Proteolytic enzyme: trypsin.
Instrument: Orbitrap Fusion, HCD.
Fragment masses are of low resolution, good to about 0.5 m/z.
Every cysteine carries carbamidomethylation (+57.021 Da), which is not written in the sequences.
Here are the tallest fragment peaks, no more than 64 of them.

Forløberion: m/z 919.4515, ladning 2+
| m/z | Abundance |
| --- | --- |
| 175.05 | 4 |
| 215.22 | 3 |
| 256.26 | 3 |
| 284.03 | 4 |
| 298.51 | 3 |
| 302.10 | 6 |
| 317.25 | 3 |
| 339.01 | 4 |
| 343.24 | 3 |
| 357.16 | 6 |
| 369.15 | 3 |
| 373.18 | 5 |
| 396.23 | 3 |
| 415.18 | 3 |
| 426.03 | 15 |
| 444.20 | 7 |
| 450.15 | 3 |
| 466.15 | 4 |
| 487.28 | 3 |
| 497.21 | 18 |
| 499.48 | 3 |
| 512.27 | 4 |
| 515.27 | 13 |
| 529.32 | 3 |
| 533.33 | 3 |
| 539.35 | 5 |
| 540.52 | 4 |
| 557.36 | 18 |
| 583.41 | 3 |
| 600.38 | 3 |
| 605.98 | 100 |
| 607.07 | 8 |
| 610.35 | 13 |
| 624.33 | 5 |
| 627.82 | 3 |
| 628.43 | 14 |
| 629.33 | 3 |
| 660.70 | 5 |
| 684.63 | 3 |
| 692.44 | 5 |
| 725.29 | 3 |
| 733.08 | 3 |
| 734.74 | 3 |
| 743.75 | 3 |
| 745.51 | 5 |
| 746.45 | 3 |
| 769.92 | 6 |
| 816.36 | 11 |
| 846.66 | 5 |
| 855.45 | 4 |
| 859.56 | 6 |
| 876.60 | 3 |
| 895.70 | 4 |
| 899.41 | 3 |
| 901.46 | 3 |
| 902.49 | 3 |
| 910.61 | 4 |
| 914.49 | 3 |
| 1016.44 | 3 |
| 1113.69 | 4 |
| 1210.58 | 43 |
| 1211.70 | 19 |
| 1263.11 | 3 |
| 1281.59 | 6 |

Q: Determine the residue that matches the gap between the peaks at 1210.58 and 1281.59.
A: Observed difference: 71.01. Matching residue: alanine (A). Residue mass: 71.04.

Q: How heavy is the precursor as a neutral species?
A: 1836.888 Da, the result of (m/z minus 1.00728) times 2.

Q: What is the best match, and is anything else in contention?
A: AAITEAAPPAEAPSEDAAR
Est. probability: 0.99

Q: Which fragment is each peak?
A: 175.05 y1 +R, 317.25 y3 +AA, 745.51 y7, 816.36 y8 +A, 1016.44 y10 +AE, 1210.58 y12 +PP, 605.98 y12²⁺, 1281.59 y13 +A, 256.26 b3 +AAI, 357.16 b4 +T, 557.36 b6 +EA, 628.43 b7 +A, 725.29 b8 +P, 415.18 y4-NH3, 539.35 b6-H2O, 610.35 b7-H2O, 529.32 a6, 600.38 a7, 629.33 b7+i, 1211.70 y12+i

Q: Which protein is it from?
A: SufD family Fe-S cluster assembly protein (KEC54_22400, A0AAX3WF51), residues 61 to 79; number of other genes with the same peptide: 1.